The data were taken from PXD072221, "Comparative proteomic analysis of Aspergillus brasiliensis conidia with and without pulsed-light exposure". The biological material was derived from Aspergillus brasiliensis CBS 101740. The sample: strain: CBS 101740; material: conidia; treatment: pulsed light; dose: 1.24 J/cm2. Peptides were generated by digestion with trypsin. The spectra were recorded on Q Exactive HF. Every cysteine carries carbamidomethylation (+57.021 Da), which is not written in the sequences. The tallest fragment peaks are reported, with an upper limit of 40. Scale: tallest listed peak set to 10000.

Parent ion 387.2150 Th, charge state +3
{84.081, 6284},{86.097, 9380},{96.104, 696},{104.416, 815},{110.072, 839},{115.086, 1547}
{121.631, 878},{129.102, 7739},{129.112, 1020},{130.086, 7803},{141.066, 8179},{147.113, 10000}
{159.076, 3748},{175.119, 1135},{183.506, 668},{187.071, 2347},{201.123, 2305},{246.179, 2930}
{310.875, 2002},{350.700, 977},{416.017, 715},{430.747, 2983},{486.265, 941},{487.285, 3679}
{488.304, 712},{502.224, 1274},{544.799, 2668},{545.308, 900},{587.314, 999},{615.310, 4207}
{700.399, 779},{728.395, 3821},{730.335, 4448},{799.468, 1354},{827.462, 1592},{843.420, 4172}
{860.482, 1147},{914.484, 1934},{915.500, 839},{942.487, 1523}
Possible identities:
1. ADITRDELVK 99%
Mods: none
Monoisotopic mass: 1158.6245 Da
Share of listed intensity explained: 58%
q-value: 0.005
Organism: Aspergillus brasiliensis
Observed mass: 1158.623 Da
Stretches of unproven order: T4-D6, E7-L8
Ion assignments: 84.081 [imm(K-NH3)], 86.097 [imm(L/I)], 129.102 [y1-H2O], 129.112 [imm(R)], 130.086 [y1-NH3], 147.113 [y1], 159.076 [a2], 187.071 [b2], 246.179 [y2], 430.747 [y7++], 486.265 [int DITR], 487.285 [y8++], 488.304 [y4], 502.224 [int TRDE], 544.799 [y9++], 860.482 [y7]